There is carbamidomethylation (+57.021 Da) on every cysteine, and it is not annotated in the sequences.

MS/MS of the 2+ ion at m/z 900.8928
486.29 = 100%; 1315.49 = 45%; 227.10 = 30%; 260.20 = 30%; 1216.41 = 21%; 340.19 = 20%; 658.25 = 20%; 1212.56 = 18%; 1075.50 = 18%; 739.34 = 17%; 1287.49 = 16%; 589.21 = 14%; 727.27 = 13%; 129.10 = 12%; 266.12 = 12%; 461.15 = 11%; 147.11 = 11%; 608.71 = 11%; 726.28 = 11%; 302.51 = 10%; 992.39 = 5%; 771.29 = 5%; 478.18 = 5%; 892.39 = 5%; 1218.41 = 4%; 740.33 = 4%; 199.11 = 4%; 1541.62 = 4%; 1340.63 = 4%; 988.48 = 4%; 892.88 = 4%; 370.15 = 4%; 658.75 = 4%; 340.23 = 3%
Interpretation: YCHQHSCENVPEIK
Confidence: firm
Modifications: only the fixed ones
Formula: C75H113N23O25S2
Monoisotopic mass: 1799.7719 Da
Explained intensity: 88%
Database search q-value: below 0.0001
Fragment matches: 486.29 y4; 1315.49 b10; 227.10 internal PE; 260.20 y2; 1216.41 b9; 340.19 internal PEI; 658.25 b10++; 1212.56 y10; 1075.50 y9; 739.34 y12++; 1287.49 a10; 589.21 b4; 129.10 y1-H2O; 266.12 internal HQ; 461.15 b3; 147.11 y1; 608.71 b9++; 726.28 b5; 771.29 b12++; 892.39 parent-NH3++; 199.11 internal PE-CO; 1340.63 y11; 988.48 y8

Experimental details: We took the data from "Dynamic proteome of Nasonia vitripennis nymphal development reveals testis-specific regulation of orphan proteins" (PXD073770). organism=Nasonia vitripennis. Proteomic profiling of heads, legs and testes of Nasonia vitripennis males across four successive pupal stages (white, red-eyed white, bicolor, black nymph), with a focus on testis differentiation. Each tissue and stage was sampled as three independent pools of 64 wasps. Enzyme used for proteolysis: trypsin. For these measurements the instrument was Q Exactive HF.